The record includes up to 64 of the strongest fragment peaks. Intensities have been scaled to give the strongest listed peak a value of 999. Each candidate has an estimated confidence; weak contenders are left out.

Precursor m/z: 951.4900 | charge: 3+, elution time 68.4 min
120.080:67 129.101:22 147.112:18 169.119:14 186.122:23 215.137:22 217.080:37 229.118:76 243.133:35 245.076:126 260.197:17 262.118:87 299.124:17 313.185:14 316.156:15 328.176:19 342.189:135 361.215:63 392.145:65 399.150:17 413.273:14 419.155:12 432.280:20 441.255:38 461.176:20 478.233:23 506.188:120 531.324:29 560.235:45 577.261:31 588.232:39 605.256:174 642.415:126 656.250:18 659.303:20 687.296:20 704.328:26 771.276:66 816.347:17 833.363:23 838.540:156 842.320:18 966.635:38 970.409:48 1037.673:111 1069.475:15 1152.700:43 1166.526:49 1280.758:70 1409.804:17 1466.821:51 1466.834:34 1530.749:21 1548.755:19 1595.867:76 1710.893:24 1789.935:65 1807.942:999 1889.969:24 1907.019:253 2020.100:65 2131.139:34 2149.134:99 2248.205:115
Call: DEFNVVEIVPDEGEGADAKPVPLATLK
Reliability: very strong
PTMs: none | Precursor mass error: -0.3 ppm | Intensity explained: 82% | Cleavages seen: 21 of 26 | Precursor neutral mass: 2851.448 Da | Stretches of unproven order: D1-E2, G15-A16, P20-V21, P22-L23, A24-T25
Marked peaks:
147.112  y(1)+
260.197  y(2)+
432.280  y(4)+
642.415  y(6)+
838.540  y(8)+
966.635  y(9)+
1037.673  y(10)+
1152.700  y(11)+
1280.758  y(13)+
1409.804  y(14)+
1466.821  y(15)+
1595.867  y(16)+
1710.893  y(17)+
1807.942  y(18)+
1907.019  y(19)+
2020.100  y(20)+
2149.134  y(21)+
2248.205  y(22)+
245.076  b(2)+
392.145  b(3)+
506.188  b(4)+
605.256  b(5)+
704.328  b(6)+
833.363  b(7)+
129.101  y(1)-H2O+
1789.935  y(18)-H2O+
1889.969  y(19)-NH3+
2131.139  y(21)-H2O+
588.232  b(5)-NH3+
687.296  b(6)-NH3+
816.347  b(7)-NH3+
217.080  a(2)+
577.261  a(5)+
215.137  internal TL
229.118  internal VE
243.133  internal EI
262.118  internal FN
313.185  internal NVV
399.150  internal PDEG
120.080  immonium F

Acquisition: The sample comes from Acipenser baerii. The proteins were cleaved with trypsin. Instrument used: Orbitrap Exploris 480.